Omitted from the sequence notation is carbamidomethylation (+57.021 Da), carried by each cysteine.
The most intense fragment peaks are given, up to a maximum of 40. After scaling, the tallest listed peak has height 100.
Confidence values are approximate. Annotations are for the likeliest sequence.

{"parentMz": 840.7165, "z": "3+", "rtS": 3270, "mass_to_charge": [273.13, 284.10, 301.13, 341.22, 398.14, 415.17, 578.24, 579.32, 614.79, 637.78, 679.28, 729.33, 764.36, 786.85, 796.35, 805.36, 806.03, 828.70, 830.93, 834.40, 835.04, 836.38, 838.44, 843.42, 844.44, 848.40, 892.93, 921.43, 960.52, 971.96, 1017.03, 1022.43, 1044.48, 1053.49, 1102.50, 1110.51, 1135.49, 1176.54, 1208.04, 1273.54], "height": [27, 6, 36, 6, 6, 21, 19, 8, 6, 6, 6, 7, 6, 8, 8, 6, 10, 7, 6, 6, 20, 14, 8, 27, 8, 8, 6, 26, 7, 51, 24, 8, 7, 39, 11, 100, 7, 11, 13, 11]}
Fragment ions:
273.13,a2
284.10,b2-NH3
301.13,b2
398.14,b3-NH3
415.17,b3
578.24,b4
679.28,b5
729.33,y13++
786.85,y14++
835.04,p-NH3+++
836.38,y7
892.93,y16++
921.43,y17++
971.96,y18++
1022.43,y9
1044.48,y19-H2O++
1053.49,y19++
1110.51,y20++
1273.54,y11
Proposed peptide: NWNYTGLVDAIHNGEGNCWTAK (confidence 90%)
Modifications: only the fixed ones
Molecular formula: C110H158N32O35S
Calculated monoisotopic mass: 2519.1288 Da
Mass error: -0.5 ppm
Cleavages seen: 10 of 21
Measured neutral mass: 2519.128 Da
Order not shown by the fragments: N1-W2, L7-V8, A10-I11, H12-N13, G14-E15, G16-K22

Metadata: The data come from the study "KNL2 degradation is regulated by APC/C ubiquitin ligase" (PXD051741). The origin of the sample is Arabidopsis thaliana. Experimental condition: extract: IgG bead affinity purification, in-gel tryptic digest. enzyme=trypsin. The peptides were measured on maXis.